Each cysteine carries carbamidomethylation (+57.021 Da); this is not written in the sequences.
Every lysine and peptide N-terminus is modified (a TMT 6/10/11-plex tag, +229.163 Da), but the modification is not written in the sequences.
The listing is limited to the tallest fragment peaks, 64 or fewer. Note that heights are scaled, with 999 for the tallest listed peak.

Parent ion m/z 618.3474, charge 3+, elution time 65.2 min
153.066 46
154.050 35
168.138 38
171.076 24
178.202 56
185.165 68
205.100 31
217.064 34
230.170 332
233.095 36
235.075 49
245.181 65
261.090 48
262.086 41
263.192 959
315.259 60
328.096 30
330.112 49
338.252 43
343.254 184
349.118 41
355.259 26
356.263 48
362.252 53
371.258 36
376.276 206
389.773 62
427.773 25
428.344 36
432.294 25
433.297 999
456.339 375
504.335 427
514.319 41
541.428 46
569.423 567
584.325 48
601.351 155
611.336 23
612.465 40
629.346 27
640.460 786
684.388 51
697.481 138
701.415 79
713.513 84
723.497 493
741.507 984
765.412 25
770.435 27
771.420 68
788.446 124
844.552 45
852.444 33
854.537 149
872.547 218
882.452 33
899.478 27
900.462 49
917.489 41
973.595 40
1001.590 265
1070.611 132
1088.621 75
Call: LLLATMESM[+15.9949]NAGK
P(correct): 99%
Mods: oxidation on M9
Formula: C74[13C]8H143N17[15N]2O24S2
Theoretical neutral mass: 1852.0204 Da
Backbone bonds with an ion: 11 of 12
What each peak is:
int(TM-CO)	205.100
int(SM[+15.9949]-H2O)	217.064
tag ion	230.170
int(TM)	233.095
int(SM[+15.9949])	235.075
int(ME)	261.090
int(M[+15.9949]N)	262.086
a1	315.259
b1	343.254
int(SM[+15.9949]N)	349.118
y1	376.276
a2	428.344
y2	433.297
b2	456.339
y3	504.335
a3	541.428
b3	569.423
y4-NH3	601.351
a4	612.465
b4	640.460
y5-CH4SO	701.415
a5	713.513
b5-H2O	723.497
b5	741.507
y5	765.412
y6-CH4SO	788.446
a6	844.552
y6	852.444
b6-H2O	854.537
b6	872.547
y7-CH4SO	917.489
a7	973.595
b7	1001.590
b8-H2O	1070.611
b8	1088.621

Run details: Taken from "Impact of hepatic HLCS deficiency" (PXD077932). Biological source: Mus musculus. Study of how liver-specific loss of the biotin ligase Hlcs, which removes all biotin-dependent carboxylation, changes the liver proteome. Livers of 24 h fasted Hlcs floxed mice injected with eGFP (control) or iCre virus were pooled in one TMT 10-plex set and fractionated into 24 fractions. Experimental condition: run type: fraction series; material: liver; genotype: Hlcs floxed; time: 24 h fasted; tmt mix: eGFP-injected control and iCre-injected Hlcs liver knockout; fraction: 24. The proteins underwent trypsin digestion. Acquired on Orbitrap Fusion Lumos with HCD.